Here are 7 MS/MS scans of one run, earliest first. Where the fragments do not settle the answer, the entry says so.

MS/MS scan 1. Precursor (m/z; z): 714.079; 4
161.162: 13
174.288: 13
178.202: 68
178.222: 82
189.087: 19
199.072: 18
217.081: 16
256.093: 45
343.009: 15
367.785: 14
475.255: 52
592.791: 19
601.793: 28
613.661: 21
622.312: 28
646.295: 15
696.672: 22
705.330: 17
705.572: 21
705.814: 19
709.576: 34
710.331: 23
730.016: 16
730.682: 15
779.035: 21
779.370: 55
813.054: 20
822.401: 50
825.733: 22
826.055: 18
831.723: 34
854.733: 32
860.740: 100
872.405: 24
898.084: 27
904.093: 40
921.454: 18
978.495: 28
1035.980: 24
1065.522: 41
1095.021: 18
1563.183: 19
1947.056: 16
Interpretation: GSESGTFTNTKETSSHHSGVAEFPSSGK (90%)
Intensity explained: 57%
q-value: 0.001
Specificity: one end was not made by the enzyme
Peak identities: y25+++ 860.740; y22+++ M+1 779.370; y5 475.255; y8 822.401; b3-H2O 256.093; y11 1065.522; parent-H2O++++ 709.576; y24+++ 831.723; y12++ 601.793; y6 622.312; y10 978.495; y17++ 872.405; y22+++ 779.035; b14-NH3++ 705.814; y12-H2O++ 592.791; internal-TS 189.087; b24+++ 826.055; internal-SE-H2O 199.072; y9 921.454; y14-NH3++ 705.330; y21+++ 730.016; internal-SE 217.081

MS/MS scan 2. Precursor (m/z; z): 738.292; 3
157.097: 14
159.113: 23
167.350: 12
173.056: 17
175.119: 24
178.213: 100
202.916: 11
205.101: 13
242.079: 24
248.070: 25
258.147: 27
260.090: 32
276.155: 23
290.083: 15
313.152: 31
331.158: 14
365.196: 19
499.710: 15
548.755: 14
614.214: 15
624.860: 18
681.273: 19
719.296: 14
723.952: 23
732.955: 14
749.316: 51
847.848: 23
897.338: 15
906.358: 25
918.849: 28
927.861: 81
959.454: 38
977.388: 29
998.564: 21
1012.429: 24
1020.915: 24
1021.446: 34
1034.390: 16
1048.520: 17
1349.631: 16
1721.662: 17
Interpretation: GDSVC(cam)TESGWHPLPSC(cam)EEK + a calcium ion in place of two protons (+37.947 Da) (site open) (40%)
Peak identities: y15++ 927.861; y6 749.316; y8 959.454; b3 260.090; y16++ 977.388; y15-H2O++ 918.849; y2-H2O 258.147; internal-SC(cam) 248.070; y17++ 1020.915; b3-H2O 242.079; y2 276.155; y14++ 847.848; b2 173.056; internal-C(cam)E 290.083; y9++ 548.755

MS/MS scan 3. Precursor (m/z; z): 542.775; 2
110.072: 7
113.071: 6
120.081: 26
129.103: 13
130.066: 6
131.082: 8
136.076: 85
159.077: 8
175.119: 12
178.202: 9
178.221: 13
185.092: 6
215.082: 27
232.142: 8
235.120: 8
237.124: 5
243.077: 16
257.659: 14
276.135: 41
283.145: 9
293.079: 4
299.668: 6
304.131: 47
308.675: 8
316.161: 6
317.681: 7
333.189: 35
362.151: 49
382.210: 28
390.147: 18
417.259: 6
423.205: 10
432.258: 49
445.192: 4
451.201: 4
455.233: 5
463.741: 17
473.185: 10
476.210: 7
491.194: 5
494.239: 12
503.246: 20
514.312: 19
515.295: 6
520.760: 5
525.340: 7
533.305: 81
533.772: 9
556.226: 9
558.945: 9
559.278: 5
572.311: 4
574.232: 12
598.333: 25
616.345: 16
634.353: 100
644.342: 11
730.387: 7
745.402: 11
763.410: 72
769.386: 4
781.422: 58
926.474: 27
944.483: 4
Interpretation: GTYFT(-h2o)TVTGR (70%); or GTYFTT(-h2o)VTGR (5%)
Peak identities under the best match: Imm-Y 136.076; y5 533.305; y7 763.410; y4 432.258; b3-H2O 304.131; y3 333.189; y7++ 382.210; y8 926.474; Imm-F 120.081; y6-H2O 598.333; y8++ 463.741; y6 616.345; y1 175.119; y7-H2O 745.402; parent-H2O++ 533.772; y2 232.142; b2 159.077; y6++ 308.675; a2 131.082; y3-NH3 316.161; y5-H2O 515.295; y6-H2O++ 299.668; internal-T(-h2o)T 185.092; y8-NH3++ 455.233; b4-H2O 451.201

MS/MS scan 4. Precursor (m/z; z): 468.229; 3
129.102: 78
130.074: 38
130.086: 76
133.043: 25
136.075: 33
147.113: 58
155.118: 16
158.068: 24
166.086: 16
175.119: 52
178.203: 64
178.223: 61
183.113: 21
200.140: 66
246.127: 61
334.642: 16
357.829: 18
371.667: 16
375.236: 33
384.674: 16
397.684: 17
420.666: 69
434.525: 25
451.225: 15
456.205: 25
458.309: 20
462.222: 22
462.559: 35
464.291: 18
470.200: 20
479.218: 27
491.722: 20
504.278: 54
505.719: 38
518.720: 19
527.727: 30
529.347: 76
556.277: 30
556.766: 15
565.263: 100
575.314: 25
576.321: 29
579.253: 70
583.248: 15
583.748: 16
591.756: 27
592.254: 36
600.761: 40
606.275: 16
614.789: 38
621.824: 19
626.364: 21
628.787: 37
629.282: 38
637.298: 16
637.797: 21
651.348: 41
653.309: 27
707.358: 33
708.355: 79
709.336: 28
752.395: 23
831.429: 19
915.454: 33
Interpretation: C(cam)LVEKGDVAFVK + a calcium ion in place of two protons (+37.947 Da) (site open) (90%)
Peak identities: y1-H2O 129.102; y1-NH3 130.086; b10++ 579.253; b7++ 420.666; a2 246.127; y1 147.113; b9++ 505.719; b11++ 628.787; parent-NH3+++ 462.559; y3-H2O 375.236; y10-H2O++ 556.277; a1 133.043; parent-H2O+++ 462.222; b8++ 470.200; y11++ 621.824; y4 464.291; y8++ 451.225; y10-NH3++ 556.766

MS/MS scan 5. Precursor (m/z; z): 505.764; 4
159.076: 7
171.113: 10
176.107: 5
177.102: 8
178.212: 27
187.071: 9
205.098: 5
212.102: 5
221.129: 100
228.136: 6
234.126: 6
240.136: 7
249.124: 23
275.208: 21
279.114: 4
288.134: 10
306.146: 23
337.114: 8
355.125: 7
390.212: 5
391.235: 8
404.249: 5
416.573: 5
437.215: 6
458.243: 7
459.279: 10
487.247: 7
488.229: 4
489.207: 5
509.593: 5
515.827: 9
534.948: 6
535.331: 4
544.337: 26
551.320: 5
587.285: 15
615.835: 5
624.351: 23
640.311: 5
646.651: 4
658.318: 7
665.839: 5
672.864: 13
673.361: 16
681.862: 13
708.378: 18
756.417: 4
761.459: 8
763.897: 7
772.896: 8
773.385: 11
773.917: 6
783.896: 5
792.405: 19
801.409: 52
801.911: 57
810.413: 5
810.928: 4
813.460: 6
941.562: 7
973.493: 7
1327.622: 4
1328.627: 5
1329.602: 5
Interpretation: TFGLGEAD(-h2o)C(cam)GLRPLFEKK (85%)
Intensity explained: 74%
Peak identities: a2 221.129; y14++ M+1 801.911; y14++ 801.409; y9++ 544.337; b3 306.146; b2 249.124; y10++ 624.351; y2 275.208; y14-H2O++ 792.405; y12++ 708.378; y11++ M+1 673.361; b6-H2O 587.285; y11++ 672.864; internal-GL 171.113; b3-H2O 288.134; y7++ 459.279; y8++ 515.827; internal-GE 187.071; y6 761.459; y13++ 772.896; internal-FG-CO 177.102; internal-C(cam)GLR 487.247; b7-H2O 658.318; internal-GEAD(-h2o) 355.125; y13-H2O++ 763.897; b5-H2O 458.243; internal-GE-CO 159.076; internal-GLG 228.136; y10-NH3++ 615.835; y3 404.249; internal-FG 205.098; y10+++ 416.573; y4 551.320; y9-H2O++ 535.331

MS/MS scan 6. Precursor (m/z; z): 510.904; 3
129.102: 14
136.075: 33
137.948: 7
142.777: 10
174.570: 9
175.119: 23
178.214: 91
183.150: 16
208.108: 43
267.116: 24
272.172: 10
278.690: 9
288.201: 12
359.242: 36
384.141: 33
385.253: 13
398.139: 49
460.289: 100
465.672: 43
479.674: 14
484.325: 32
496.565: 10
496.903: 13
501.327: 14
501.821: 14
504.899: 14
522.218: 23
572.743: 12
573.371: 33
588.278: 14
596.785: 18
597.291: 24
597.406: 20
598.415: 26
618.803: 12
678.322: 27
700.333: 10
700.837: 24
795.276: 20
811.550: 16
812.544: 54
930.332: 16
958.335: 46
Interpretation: MYLGYEYITAIR and a calcium ion in place of two protons (+37.947 Da), position not fixed by the fragments (90%)
Peak identities: y4 460.289; b7 958.335; y3 359.242; Imm-Y 136.075; y5 573.371; a2 267.116; y1 175.119; b6 795.276; parent-H2O+++ 504.899; y2 288.201; y10++ 618.803; y11++ 700.333

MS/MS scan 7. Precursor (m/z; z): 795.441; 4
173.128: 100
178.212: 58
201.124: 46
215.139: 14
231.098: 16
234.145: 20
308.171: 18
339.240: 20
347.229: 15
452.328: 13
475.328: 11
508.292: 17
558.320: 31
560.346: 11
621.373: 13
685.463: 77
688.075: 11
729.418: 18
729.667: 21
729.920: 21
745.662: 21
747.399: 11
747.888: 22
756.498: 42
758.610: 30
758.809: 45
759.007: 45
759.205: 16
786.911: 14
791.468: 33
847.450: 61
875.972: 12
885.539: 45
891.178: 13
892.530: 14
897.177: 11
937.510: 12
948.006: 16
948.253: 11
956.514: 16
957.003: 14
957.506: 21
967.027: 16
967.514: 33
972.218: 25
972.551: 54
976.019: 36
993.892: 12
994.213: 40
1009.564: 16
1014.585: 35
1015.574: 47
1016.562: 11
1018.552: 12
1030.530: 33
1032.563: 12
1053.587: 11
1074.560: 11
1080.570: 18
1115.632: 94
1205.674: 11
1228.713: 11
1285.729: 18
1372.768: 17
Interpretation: TVLGHLGITKVFSN(-nh3)GADLSGITEEAPLKLSK (70%)
Peak identities: a2 173.128; y10 1115.632; y6 685.463; b17++ 847.450; b2 201.124; y8 885.539; y7 756.498; b20++ 976.019; y9 1014.585; b20-NH3++ 967.514; y20++ 1030.530; b8 791.468; y10++ 558.320; y19++ M+1 957.506; internal-PLK 339.240; y2 234.145; y12 1285.729; internal-LGH 308.171; y13 1372.768; b5 508.292; internal-TE 231.098; y3 347.229; internal-IT 215.139; b9 892.530; y19++ 957.003; b6 621.373; b21++ 1032.563; y4 475.328; b22-NH3++ 1074.560; y11 1228.713; b11++ 560.346

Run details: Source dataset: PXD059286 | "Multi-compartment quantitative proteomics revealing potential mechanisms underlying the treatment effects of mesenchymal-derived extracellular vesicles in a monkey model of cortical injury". The sample derives from Macaca mulatta. The proteins were cleaved with trypsin. Acquisition details: instrument Orbitrap Fusion Lumos, fragmentation HCD.